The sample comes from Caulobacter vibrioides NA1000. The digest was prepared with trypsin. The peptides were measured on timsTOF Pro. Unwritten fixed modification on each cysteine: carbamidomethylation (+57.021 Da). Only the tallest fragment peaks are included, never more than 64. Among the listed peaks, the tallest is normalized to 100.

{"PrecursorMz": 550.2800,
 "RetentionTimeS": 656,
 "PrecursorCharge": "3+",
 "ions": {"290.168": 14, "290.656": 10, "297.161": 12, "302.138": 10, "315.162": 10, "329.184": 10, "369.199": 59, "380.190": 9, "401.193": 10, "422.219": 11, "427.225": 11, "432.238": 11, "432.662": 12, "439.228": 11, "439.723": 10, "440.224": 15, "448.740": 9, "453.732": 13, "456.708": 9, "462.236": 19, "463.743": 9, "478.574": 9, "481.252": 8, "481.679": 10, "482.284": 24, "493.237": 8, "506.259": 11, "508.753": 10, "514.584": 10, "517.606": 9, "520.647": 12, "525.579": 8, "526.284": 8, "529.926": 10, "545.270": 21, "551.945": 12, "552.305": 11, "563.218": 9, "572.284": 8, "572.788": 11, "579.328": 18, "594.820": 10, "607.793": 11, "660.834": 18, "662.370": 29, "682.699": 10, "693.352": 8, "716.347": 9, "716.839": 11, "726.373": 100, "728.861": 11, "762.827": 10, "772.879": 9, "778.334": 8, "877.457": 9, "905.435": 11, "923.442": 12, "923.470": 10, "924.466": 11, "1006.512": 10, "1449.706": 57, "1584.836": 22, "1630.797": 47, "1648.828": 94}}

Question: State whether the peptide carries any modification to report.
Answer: Yes. To report: oxidation on M10.

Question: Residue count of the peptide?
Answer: 14 residues long.

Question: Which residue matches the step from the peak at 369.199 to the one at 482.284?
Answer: Peak-to-peak difference 113.085; matches leucine or isoleucine (L/I), residue mass 113.084.

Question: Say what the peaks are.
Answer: 369.20: y3 +GHR, 482.28: y4 +L, 315.16: y5^2 +M(+15.99), 726.37: y6 +P, 660.83: y11^2, 1449.71: y12 +E, 329.18: b3 +AKE, 579.33: b5 +LH, 290.17: b5^2, 923.47: b8 +ETN, 462.24: b8^2, 923.44: y8-H2O, 1006.51: y9-CH4SO, 716.35: y12-H2O^2, 716.84: y12-NH3^2, 905.44: b8-H2O, 728.86: b13-H2O^2, 1648.83: parent, 924.47: b8 M+1

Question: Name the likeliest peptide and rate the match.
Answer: {"AKELHETNPM(+15.99)LGHR": "99%"}